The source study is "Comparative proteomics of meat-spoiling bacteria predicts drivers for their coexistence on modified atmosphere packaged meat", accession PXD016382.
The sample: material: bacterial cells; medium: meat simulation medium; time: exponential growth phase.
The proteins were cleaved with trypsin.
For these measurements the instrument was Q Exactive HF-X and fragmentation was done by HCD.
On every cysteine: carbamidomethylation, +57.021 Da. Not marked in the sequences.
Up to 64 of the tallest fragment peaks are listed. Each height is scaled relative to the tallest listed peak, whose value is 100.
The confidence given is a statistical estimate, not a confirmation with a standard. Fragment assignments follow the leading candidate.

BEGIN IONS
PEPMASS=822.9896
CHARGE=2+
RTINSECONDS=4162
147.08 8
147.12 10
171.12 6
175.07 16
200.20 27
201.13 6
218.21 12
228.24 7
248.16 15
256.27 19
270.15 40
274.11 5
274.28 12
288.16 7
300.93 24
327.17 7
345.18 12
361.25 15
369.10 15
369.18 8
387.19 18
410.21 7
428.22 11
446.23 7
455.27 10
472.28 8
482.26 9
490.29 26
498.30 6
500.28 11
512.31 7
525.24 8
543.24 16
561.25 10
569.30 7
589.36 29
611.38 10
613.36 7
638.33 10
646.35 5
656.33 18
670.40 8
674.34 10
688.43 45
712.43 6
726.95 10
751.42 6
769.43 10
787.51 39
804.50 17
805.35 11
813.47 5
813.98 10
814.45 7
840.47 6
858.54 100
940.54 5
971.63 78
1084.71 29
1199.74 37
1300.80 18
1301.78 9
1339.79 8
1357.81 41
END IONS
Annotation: {"y1": 147.12, "y2": 248.16, "y3": 361.25, "y4": 490.29, "y5": 589.36, "y6": 688.43, "y7": 787.51, "y8": 858.54, "y9": 971.63, "y10": 1084.71, "y11": 1199.74, "y12": 1300.80, "y13": 1357.81, "b2": 175.07, "b3": 288.16, "b4": 345.18, "b5": 446.23, "b6": 561.25, "b7": 674.34, "y4-H2O": 472.28, "y13-H2O": 1339.79, "y13-H2O^2": 670.40, "y14-H2O^2": 726.95, "b3-H2O": 270.15, "b4-H2O": 327.17, "b5-H2O": 428.22, "b6-H2O": 543.24, "b7-H2O": 656.33, "b8-H2O": 769.43, "b9-H2O": 840.47, "a2": 147.08, "a7": 646.35, "p-H2O^2": 813.98, "int LG": 171.12, "int SL": 201.13, "int GTD": 274.11, "int LGTD": 387.19}
Candidate peptides:
1. SSLGTDLLAVVVELTK (confidence 99%)
Modifications: none | Theoretical neutral mass: 1643.9346 Da | Explained intensity: 73% | Bonds covered: 14 of 15 | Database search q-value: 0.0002 | Precursor neutral mass: 1643.965 Da | Order not shown by the fragments: none